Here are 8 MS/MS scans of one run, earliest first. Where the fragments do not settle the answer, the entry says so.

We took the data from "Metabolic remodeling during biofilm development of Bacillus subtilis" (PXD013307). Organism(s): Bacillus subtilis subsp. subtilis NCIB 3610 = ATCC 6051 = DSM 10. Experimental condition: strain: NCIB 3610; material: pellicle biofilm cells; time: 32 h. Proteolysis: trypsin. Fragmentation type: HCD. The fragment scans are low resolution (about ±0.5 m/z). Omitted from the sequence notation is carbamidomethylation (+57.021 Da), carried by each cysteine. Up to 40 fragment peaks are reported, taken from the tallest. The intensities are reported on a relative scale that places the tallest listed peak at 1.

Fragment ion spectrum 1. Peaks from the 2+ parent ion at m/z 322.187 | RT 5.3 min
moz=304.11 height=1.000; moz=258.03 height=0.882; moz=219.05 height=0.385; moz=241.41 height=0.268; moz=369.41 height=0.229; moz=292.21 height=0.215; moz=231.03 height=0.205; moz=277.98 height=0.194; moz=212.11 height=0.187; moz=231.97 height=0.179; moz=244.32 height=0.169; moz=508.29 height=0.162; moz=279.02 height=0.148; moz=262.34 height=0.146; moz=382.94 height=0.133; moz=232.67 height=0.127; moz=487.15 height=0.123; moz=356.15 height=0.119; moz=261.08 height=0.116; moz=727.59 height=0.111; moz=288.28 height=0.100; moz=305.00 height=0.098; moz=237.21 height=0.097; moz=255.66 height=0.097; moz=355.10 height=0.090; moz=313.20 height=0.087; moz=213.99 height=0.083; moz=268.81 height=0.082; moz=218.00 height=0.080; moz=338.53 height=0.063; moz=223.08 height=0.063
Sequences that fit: no confident match
Measured neutral mass: 642.359 Da

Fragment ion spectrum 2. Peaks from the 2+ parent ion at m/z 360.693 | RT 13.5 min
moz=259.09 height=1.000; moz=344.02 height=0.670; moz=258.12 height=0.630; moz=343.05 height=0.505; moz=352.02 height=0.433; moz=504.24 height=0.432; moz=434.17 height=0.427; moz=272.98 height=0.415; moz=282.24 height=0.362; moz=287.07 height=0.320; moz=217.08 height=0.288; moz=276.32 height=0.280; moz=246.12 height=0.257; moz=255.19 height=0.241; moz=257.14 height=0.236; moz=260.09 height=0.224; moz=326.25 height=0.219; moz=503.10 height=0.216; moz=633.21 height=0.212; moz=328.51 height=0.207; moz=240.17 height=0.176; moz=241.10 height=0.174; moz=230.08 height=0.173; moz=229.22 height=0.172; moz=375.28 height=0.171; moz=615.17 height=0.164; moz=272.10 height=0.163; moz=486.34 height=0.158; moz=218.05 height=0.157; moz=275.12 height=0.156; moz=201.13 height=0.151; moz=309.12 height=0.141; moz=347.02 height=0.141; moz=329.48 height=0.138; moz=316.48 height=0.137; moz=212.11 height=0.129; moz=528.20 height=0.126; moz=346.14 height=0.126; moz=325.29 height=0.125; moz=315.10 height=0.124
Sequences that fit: unassigned
Measured neutral mass: 719.371 Da

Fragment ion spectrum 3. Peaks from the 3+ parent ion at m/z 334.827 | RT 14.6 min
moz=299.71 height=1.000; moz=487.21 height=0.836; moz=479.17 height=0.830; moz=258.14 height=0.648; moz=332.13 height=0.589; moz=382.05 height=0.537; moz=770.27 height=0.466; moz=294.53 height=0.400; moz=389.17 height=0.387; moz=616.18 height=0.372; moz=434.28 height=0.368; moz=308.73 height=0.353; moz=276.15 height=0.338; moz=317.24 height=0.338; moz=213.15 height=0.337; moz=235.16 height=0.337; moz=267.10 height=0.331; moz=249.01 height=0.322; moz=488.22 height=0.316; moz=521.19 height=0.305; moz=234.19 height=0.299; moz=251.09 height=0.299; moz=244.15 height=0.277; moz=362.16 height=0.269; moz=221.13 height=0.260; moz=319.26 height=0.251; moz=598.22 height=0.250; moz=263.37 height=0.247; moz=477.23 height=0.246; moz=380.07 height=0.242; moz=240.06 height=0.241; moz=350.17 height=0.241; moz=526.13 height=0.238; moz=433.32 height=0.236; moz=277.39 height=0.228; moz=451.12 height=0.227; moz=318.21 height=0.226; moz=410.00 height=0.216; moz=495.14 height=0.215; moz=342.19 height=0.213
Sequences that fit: none found
Measured neutral mass: 1001.459 Da

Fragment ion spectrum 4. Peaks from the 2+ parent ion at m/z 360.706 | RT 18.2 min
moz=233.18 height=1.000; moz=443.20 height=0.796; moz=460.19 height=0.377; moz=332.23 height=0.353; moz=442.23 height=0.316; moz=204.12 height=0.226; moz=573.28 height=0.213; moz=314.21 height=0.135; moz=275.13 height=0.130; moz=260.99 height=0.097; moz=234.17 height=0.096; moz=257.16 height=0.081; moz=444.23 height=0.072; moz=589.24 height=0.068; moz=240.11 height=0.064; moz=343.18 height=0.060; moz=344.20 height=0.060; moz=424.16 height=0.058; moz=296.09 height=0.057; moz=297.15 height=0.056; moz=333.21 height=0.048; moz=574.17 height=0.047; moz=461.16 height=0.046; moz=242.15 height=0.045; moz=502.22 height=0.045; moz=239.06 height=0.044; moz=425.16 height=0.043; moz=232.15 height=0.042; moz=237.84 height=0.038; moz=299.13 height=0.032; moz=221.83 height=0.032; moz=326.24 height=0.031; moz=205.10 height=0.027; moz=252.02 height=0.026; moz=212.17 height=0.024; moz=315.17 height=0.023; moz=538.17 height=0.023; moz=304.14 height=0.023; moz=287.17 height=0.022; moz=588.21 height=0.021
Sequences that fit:
#1 FIQGAGK (near certain)
Measured neutral mass: 719.397 Da
Order not fixed by the main ion series: G6-K7
Peaks accounted for:
204.12 y2+
233.18 a2+
257.16 y3-H2O+
260.99 b2+
275.13 y3+
332.23 y4+
443.20 y5-NH3+
444.23 y5-NH3+ isotope
460.19 y5+
461.16 y5+ isotope
573.28 y6+

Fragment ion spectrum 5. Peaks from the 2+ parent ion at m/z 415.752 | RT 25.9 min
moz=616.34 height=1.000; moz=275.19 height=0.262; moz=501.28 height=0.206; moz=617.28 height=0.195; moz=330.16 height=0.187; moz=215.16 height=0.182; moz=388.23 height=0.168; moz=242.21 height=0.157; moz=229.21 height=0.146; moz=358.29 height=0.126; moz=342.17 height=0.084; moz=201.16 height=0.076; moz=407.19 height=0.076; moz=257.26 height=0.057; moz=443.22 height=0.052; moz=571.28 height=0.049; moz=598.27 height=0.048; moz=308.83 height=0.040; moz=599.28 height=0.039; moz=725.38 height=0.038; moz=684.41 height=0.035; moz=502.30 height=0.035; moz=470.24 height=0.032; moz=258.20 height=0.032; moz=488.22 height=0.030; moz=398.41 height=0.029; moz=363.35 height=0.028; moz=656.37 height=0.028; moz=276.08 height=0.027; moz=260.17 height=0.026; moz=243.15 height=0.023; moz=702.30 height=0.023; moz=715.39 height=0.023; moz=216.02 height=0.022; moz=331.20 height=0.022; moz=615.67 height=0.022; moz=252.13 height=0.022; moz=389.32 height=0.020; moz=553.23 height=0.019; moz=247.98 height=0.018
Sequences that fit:
#1 DVDLLKK (very likely)
Measured neutral mass: 829.489 Da
Order not fixed by the main ion series: none
Peaks accounted for:
215.16 b2+
257.26 y2-H2O+
275.19 y2+
308.83 y5++
330.16 b3+
358.29 y6++
388.23 y3+
389.32 y3+ isotope
443.22 b4+
501.28 y4+
502.30 y4+ isotope
616.34 y5+
617.28 y5+ isotope
656.37 a6+
684.41 b6+
715.39 y6+

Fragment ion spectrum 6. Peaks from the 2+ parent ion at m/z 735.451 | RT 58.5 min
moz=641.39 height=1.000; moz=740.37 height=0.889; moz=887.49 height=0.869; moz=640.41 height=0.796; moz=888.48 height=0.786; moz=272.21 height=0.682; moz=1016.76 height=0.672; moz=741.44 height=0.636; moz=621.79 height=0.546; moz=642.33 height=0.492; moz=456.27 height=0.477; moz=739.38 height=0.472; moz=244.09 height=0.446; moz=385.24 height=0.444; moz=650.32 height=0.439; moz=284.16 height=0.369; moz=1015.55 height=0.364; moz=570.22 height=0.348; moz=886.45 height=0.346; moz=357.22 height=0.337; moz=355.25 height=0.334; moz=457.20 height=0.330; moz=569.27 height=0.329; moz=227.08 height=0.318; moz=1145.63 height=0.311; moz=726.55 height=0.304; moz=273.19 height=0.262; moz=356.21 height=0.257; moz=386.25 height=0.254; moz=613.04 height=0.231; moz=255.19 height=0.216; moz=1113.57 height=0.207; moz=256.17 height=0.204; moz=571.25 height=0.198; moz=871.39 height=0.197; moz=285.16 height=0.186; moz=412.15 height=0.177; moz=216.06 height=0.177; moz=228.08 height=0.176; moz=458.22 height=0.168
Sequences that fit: not identified
Measured neutral mass: 1468.887 Da

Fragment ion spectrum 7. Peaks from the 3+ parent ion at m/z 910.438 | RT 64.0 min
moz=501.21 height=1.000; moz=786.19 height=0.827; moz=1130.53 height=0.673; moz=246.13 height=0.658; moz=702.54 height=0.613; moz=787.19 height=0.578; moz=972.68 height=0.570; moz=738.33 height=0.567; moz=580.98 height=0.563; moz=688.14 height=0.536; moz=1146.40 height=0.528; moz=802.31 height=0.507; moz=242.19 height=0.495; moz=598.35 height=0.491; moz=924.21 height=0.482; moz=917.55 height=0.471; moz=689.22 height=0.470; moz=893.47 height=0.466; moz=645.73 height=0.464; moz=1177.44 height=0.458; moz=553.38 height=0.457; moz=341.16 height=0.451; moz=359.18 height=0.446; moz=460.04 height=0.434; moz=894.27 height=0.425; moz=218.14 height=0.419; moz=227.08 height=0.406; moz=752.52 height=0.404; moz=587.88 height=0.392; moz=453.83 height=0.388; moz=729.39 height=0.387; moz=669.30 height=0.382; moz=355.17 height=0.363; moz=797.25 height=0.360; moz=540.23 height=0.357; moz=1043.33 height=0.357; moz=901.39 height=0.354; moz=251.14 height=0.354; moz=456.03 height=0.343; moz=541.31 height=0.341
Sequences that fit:
#1 GIAIASGNDASVAMAEFISGSEEEFVK (toss-up)
Measured neutral mass: 2728.292 Da
Peaks accounted for:
242.19 b3+
246.13 y2+
355.17 b4+
802.31 y14++
924.21 y8+

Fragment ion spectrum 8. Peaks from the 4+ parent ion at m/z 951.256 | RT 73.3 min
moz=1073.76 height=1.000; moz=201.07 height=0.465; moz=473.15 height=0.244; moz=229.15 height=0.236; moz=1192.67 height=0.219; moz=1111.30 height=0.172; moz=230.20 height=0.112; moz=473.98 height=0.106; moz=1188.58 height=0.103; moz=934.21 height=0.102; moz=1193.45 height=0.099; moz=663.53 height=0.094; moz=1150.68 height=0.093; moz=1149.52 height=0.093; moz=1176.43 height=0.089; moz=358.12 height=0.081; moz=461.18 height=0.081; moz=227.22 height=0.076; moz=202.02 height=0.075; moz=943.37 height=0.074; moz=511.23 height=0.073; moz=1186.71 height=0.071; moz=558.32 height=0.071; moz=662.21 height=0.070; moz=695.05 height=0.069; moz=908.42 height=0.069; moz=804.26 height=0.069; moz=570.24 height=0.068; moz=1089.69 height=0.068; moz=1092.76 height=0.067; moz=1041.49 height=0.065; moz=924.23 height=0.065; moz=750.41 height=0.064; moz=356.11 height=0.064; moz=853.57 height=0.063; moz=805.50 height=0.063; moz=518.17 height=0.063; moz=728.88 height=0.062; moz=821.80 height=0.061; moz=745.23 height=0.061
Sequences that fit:
#1 DIEDIPESVREGLTFILASHLDEVLEHALVGEKK (toss-up)
Measured neutral mass: 3800.995 Da
Peaks accounted for:
201.07 a2+
229.15 b2+
358.12 b3+
461.18 y4+
473.15 b4+
473.98 b4+ isotope
558.32 a5+
663.53 y18+++